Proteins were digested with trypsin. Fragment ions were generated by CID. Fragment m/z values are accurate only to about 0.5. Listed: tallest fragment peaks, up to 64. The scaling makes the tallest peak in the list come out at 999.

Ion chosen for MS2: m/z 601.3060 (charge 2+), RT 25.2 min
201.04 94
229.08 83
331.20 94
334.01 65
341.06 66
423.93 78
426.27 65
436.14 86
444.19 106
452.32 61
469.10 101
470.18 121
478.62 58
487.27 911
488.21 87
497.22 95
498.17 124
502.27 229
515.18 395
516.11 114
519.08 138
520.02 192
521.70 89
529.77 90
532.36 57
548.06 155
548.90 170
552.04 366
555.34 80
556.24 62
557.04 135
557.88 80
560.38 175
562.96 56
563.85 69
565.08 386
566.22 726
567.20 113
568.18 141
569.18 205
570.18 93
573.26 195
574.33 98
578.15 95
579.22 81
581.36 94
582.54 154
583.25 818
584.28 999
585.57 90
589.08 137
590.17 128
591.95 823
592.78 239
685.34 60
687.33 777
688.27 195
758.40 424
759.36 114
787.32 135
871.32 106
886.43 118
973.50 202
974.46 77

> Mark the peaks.
331.20 -> y3 +SPK, 687.33 -> y7, 758.40 -> y8 +A, 886.43 -> y9 +Q, 973.50 -> y10 +S, 229.08 -> b2 +DI, 444.19 -> b4 +SQ, 515.18 -> b5 +A, 871.32 -> b9, 573.26 -> y6-NH3, 426.27 -> b4-H2O, 497.22 -> b5-H2O, 498.17 -> b5-NH3, 201.04 -> a2, 487.27 -> y10++ or a5, 591.95 -> precursor-H2O++, 516.11 -> b5 M+1, 574.33 -> y6-NH3 M+1, 688.27 -> y7 M+1, 759.36 -> y8 M+1, 974.46 -> y10 M+1

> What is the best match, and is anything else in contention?
1) DISQAPSTASPK, very high, 99%

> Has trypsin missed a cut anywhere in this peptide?
No.

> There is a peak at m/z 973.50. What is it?
m/z: 973.50 | Ion: y10 | Description: the last 10 residues (SQAPSTASPK), charge 1+

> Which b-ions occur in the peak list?
b2, b4, b5 and b9.

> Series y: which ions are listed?
y3, y7, y8, y9 and y10.